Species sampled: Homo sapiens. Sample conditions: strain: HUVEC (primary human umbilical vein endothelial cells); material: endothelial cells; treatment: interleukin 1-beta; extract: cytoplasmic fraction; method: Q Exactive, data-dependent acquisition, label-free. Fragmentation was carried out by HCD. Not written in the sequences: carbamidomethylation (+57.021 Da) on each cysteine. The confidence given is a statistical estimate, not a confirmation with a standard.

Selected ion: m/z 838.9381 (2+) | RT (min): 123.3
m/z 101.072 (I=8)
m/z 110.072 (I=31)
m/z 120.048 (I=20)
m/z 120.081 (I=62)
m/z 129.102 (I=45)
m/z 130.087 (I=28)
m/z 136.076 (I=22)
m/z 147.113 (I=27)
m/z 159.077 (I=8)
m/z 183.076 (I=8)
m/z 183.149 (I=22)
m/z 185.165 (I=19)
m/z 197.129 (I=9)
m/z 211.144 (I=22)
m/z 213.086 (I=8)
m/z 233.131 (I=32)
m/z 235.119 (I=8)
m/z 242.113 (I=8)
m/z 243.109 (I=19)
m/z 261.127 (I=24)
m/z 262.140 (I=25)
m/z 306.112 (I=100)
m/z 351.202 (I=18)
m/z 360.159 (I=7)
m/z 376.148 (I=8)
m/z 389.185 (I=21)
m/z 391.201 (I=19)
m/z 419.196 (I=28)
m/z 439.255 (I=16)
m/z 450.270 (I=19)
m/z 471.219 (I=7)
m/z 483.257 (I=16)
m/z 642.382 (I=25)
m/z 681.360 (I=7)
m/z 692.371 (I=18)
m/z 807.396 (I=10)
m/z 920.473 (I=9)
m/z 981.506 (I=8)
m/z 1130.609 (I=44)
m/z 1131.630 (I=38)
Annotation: 147.11: y1 +K | 351.20: y3 +GF | 450.27: y4 +V | 692.37: y6 +NQ | 807.40: y7 +D | 920.47: y8 +L | 1130.61: y10 +PL | 159.08: b2 +SA | 306.11: b3 +M(ox) | 419.20: b4 +L | 129.10: y1-H2O | 130.09: y1-NH3 | 242.11: b3-CH4SO | 483.26: b5-CH4SO | 391.20: a4 | 183.15: internal PL-CO | 211.14: internal PL | 233.13: internal M(ox)L-CO | 243.11: internal NQ | 261.13: internal M(ox)L | 389.19: internal M(ox)LQ | 439.26: internal PLLD | 471.22: internal LDNQ | 681.36: internal PLLDNQ | 101.07: Imm-Q | 120.08: Imm-F
Best match: SAM(ox)LQPLLDNQVGFK
Est. probability: 99%
Mods: oxidation on M3 | Elemental formula: C74H121N19O23S | Precursor error: +0.8 ppm | Matched intensity: 73% | Cleavages seen: 10 of 14 | Source protein: Proteasome subunit beta type-1 (PSMB1, P20618) | Location: 170-184 | Protein's organism: Homo sapiens